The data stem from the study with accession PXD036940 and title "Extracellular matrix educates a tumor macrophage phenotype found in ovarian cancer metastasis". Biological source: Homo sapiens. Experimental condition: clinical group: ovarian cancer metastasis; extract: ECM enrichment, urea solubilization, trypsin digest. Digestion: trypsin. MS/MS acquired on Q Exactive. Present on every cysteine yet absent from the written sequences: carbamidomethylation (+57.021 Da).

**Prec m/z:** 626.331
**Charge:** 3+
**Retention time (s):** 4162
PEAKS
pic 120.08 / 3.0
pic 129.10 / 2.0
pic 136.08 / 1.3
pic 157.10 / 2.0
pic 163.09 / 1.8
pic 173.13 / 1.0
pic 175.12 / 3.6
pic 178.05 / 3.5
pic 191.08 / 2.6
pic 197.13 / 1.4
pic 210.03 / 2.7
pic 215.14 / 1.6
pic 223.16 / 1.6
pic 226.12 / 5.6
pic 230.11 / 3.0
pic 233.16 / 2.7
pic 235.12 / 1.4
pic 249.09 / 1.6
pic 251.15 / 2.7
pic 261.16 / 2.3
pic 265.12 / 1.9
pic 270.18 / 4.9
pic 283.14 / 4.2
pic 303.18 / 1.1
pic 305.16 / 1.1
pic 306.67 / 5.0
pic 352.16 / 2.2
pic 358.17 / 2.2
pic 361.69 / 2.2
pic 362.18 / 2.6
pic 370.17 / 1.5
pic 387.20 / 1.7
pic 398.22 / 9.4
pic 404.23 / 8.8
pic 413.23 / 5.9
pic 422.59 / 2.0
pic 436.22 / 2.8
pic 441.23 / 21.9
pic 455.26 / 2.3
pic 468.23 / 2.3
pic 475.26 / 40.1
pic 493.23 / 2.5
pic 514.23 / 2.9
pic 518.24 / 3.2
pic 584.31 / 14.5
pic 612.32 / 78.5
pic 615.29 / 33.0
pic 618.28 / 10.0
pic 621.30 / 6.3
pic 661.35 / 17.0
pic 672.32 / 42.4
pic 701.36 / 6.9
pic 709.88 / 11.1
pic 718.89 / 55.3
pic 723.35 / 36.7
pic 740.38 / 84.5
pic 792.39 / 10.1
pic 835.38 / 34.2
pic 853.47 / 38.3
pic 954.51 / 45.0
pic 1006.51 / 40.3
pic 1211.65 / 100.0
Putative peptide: (+43.01)-FLHPQGSLTIQHATQR
Confidence: 85%
Mods: carbamylation on the N-terminus; Protein: Matrix-remodeling-associated protein 5 (MXRA5, Q9NR99); Residues: 2788-2803; Taxon: Homo sapiens; Order not shown by the fragments: L2-H3, P4-Q5, S7-L8
Assignments: imm. F at 120.08, a1 at 163.09, y1 at 175.12, b1 at 191.08, LT-H2O internal at 197.13, LT internal at 215.14, LH-CO internal at 223.16, PQ internal at 226.12, TQ internal at 230.11, HP internal at 235.12, LH internal at 251.15, PQG internal at 283.14, y2 at 303.18, y5(2+) at 306.67, y6-H2O(2+) at 361.69, b6(2+) at 362.18, PQGS internal at 370.17, y3-NH3 at 387.20, y3 at 404.23, a3 at 413.23, b3 at 441.23, y4 at 475.26, y5 at 612.32, y13-H2O(2+) at 709.88, y13(2+) at 718.89, b6 at 723.35, y6 at 740.38, y7 at 853.47, y8 at 954.51, b9-H2O at 1006.51, y11 at 1211.65